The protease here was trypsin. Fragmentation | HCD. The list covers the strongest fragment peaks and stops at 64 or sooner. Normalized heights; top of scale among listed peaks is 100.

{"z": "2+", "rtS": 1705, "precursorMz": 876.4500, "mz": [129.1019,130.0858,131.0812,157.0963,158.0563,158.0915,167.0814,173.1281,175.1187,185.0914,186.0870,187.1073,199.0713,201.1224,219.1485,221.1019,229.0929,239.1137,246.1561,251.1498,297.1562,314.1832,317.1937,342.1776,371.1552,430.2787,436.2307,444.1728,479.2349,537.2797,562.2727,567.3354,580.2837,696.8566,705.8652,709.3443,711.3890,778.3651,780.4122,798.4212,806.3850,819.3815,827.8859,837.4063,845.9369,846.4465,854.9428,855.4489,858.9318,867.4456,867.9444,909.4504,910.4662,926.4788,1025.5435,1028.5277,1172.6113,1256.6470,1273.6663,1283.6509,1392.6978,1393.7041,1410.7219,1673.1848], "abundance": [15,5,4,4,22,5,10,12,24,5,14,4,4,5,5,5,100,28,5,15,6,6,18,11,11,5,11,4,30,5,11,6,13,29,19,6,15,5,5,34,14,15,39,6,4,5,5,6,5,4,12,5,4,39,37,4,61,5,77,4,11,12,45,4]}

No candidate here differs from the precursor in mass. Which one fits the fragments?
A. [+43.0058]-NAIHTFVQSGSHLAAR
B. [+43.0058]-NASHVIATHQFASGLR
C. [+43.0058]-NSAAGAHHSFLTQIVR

Answer: A

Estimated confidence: 99%
What each peak is:
m/z 229.0929: b2
m/z 1273.6663: y12
m/z 1172.6113: y11
m/z 1410.7219: y13
m/z 926.4788: y9
m/z 1025.5435: y10
m/z 798.4212: y8
m/z 479.2349: b4
m/z 696.8566: y13-H2O^2
m/z 239.1137: int HT
m/z 175.1187: y1
m/z 158.0563: b1
m/z 705.8652: y13^2
m/z 317.1937: y3
m/z 711.3890: y7
m/z 251.1498: int IH
m/z 580.2837: b5
m/z 867.9444: p-NH3^2
m/z 1393.7041: y13-NH3
m/z 342.1776: b3
m/z 562.2727: b5-H2O
m/z 709.3443: b6-H2O
m/z 567.3354: y5
m/z 314.1832: a3
m/z 221.1019: int HT-H2O
m/z 1256.6470: y12-NH3
m/z 430.2787: y4
m/z 909.4504: y9-NH3
m/z 158.0915: y1-NH3
m/z 780.4122: y8-H2O
m/z 246.1561: y2
m/z 867.4456: p-H2O^2